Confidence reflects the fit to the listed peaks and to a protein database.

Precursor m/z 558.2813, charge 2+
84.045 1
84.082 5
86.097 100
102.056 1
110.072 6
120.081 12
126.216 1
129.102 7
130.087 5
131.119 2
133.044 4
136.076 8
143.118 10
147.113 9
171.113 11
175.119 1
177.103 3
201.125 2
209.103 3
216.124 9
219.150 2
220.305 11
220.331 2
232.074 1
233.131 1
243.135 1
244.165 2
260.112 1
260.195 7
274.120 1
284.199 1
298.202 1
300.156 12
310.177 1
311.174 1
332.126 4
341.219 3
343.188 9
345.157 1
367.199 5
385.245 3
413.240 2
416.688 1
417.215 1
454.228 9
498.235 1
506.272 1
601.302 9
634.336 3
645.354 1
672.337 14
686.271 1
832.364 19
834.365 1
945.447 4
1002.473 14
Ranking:
#1 IGLC(cam)AFSGYK 99%
PTMs: carbamidomethylation on C4
Molecular formula: C51H78N12O14S
Theoretical neutral mass: 1114.5481 Da
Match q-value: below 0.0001
Observed mass: 1114.548 Da
Order taken from the database: none
Explained peaks: imm(L/I) = 86.097 | y7 = 832.364 | y9 = 1002.473 | y6 = 672.337 | imm(F) = 120.081 | b2 = 171.113 | a2 = 143.118 | y1 = 147.113 | y4 = 454.228 | y5 = 601.302 | imm(Y) = 136.076 | y1-H2O = 129.102 | y1-NH3 = 130.087 | imm(K-NH3) = 84.082 | y3 = 367.199 | y8 = 945.447 | imm(C(cam)) = 133.044 | y2 = 310.177 | y7(2+) = 416.688 | internal C(cam)A = 232.074 | b3 = 284.199

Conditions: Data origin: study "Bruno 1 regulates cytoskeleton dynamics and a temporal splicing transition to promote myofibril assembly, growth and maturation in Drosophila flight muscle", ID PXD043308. The analysed material came from Drosophila melanogaster. Sample conditions: material: flight muscle. The proteins underwent trypsin digestion. Run on Q Exactive HF, fragmented with HCD.